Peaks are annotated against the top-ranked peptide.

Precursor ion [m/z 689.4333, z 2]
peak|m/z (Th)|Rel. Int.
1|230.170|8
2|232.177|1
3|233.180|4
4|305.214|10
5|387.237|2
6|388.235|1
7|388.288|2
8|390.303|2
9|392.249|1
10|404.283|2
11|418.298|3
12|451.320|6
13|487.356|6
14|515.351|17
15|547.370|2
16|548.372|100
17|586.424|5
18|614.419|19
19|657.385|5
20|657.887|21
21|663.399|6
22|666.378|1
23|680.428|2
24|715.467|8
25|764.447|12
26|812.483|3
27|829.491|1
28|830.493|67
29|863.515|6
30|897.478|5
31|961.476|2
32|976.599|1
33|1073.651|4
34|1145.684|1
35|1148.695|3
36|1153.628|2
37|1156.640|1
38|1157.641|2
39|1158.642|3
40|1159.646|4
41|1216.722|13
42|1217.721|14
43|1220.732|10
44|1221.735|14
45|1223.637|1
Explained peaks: 451.320 (y1), 548.372 (y2), 663.399 (y3), 764.447 (y4), 863.515 (y5), 976.599 (y6), 515.351 (b2), 614.419 (b3), 715.467 (b4), 830.493 (b5), 812.483 (b5-H2O), 487.356 (a2), 586.424 (a3), 680.428 (precursor-H2O 2+), 305.214 (intact tag)
Proposed peptide: [+304.2071]-PLVTDPK[+304.2071] (prob. 99%)
Mods: a TMTpro tag on the N-terminus and a TMTpro tag on K7 | Molecular formula: C51[13C]14H110N10[15N]4O17 | Source protein: Glycerol-3-phosphate dehydrogenase, mitochondrial (GPD2, P43304) | Residues: 403-409 | Organism: Homo sapiens | Stretches of unproven order: none

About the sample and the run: Taxon: Homo sapiens. The sample: strain: GSC456; material: glioblastoma stem cells; health: glioblastoma; fraction: 04. The digest was prepared with trypsin. Measured on Orbitrap Fusion Lumos (HCD).